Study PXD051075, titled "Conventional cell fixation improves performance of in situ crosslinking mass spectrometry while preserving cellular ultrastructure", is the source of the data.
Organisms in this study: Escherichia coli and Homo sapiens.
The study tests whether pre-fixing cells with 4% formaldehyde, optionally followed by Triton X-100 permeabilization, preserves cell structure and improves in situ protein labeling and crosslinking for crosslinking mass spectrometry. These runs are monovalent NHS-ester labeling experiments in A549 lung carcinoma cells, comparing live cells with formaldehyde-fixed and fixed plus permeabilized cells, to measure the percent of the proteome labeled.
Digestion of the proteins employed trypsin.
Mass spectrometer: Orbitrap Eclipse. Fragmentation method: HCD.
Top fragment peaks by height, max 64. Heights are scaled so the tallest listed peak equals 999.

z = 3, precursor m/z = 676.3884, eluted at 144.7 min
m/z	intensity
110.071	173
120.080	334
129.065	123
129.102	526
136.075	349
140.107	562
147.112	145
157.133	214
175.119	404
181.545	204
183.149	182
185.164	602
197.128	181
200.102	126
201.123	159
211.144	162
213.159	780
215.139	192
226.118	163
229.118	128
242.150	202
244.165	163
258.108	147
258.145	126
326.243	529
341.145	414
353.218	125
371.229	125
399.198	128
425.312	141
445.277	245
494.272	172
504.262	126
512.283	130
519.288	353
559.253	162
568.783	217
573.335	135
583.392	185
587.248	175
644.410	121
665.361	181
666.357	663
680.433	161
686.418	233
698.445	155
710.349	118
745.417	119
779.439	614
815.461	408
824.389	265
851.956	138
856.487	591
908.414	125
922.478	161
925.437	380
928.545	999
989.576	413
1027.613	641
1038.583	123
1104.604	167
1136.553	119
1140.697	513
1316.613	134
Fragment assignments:
175.119 → y1 +R
519.288 → y5
666.357 → y6 +F
779.439 → y7 +L
989.576 → y9 +PI
1104.604 → y10 +D
665.361 → y12++ +PQ
258.145 → b2 +EK
371.229 → b3 +L
698.445 → b6 +TII
1038.583 → b9 +PQD
353.218 → b3-H2O
680.433 → b6-H2O
341.145 → int PQD
120.080 → imm. F
Call: EKLTIIPQDPILFSGSLR - 99%
Chemical formula: C93H155N23O27; Theoretical neutral mass: 2026.1463 Da; Precursor error: -1.4 ppm; Bond coverage: 9 of 17; Protein match: ATP-binding cassette sub-family C member 2 (ABCC2, Q92887); Location: 1375-1392; Stretches of unproven order: E1-K2, T4-I6, P7-Q8, P10-I11, S14-L17
Another precursor seems to contribute: VLLVLELQGLQK (2+), giving y1 147.112, b2 213.159, b3 326.243, b4 425.312, y4 445.277, y5 573.335, y6 686.418, y7 815.461, y8 928.545, y9 1027.613, y10 1140.697